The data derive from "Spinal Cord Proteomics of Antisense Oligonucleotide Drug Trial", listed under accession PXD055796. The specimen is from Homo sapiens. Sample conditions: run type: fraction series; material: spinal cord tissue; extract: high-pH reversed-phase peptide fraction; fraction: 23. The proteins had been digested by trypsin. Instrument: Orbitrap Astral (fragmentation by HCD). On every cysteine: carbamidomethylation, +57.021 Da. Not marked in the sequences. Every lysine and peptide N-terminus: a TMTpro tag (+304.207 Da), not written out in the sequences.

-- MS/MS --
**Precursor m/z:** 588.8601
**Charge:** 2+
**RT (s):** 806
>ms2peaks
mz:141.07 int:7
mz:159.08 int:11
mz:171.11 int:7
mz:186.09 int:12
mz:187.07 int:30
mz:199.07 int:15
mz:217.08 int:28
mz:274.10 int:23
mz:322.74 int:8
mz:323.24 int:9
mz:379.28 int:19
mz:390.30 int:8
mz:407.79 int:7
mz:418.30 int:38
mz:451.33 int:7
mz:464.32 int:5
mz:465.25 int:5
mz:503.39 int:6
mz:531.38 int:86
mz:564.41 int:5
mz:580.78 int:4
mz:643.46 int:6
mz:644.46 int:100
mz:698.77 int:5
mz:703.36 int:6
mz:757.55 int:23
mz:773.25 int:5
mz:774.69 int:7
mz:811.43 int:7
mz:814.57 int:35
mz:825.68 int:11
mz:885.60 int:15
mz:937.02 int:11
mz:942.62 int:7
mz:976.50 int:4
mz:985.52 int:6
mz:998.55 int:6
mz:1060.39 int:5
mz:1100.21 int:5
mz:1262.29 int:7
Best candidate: LLLLGAGES - 0.50 / ILLLGAGES - 0.50
Leucine and isoleucine cannot be told apart here.
Annotated peaks, taking the likeliest candidate: 159.08 = internal GE-CO | 171.11 = internal LG | 186.09 = internal GAG | 187.07 = internal GE | 217.08 = y2-H2O | 274.10 = y3-H2O | 390.30 = a1 | 418.30 = b1 | 503.39 = a2 | 531.38 = b2 | 644.46 = b3 | 757.55 = b4 | 814.57 = b5 | 885.60 = b6 | 942.62 = b7